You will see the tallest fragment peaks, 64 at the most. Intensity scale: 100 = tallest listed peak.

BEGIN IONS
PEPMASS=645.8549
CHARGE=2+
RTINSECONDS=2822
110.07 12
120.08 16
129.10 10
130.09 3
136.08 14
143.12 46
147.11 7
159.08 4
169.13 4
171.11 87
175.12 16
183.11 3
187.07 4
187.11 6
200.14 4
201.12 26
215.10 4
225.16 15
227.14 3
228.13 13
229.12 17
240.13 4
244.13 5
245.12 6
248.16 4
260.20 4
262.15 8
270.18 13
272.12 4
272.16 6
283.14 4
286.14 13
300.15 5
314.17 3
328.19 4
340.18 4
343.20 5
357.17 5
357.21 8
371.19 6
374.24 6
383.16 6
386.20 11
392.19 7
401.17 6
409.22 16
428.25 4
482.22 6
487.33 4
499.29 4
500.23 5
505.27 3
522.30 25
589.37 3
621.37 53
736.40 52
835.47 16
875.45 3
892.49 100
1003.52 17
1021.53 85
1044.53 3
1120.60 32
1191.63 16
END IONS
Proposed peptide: VAVEGVDVIFSR [0.99]
Elemental formula: C58H95N15O18; Cleavages seen: 11 of 11; Residues the ladder does not order: none
Identified fragments: [(892.49, "y8"), (171.11, "b2"), (1021.53, "y9"), (621.37, "y5"), (736.40, "y6"), (143.12, "a2"), (1120.60, "y10"), (201.12, "VE-28 internal"), (522.30, "y4"), (1003.52, "y9-18"), (229.12, "VE internal"), (409.22, "y3"), (175.12, "y1"), (120.08, "immonium F"), (1191.63, "y11"), (835.47, "y7"), (286.14, "VEG internal"), (270.18, "b3"), (262.15, "y2"), (392.19, "y3-17"), (371.19, "GVDV internal"), (245.12, "y2-17"), (401.17, "EGVD internal"), (187.11, "VD-28 internal"), (357.17, "AVEG internal"), (300.15, "AVE internal"), (187.07, "EG internal"), (328.19, "DVI internal"), (272.12, "GVD internal"), (159.08, "EG-28 internal"), (215.10, "VD internal"), (505.27, "y4-17")]

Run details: Conditions of this sample: run type: standard. The fragments were produced by HCD. Origin: chemical peptide synthesis.